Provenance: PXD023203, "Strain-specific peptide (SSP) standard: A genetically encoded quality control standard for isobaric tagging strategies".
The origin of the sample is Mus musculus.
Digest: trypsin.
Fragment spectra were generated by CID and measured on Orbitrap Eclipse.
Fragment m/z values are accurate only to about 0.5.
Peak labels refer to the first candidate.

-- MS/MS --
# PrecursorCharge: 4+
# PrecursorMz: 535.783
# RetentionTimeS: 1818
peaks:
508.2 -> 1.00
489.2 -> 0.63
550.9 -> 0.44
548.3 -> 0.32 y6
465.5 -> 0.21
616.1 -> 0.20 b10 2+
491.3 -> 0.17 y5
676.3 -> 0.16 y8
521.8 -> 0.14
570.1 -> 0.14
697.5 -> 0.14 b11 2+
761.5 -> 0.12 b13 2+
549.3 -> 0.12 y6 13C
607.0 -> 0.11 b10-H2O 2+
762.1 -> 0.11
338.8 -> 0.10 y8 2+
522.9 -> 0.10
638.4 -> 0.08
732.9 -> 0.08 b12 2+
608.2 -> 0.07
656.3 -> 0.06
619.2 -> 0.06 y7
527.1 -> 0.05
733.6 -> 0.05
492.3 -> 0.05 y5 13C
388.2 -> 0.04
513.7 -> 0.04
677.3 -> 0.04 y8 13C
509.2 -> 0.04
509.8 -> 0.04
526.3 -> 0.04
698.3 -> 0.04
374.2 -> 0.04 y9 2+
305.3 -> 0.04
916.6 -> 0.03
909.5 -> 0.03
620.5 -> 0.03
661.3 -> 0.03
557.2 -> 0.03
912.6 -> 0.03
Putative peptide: [TMTpro]-VRPASSAASVYAGAGGS[Formyl]GSR (0.20) or [TMTpro]-VRPASSAASVYAGAGGSGS[Formyl]R (0.20) or something else (0.60)
Same sequence; the site is what is uncertain.
Neutral mass: 2139.103 Da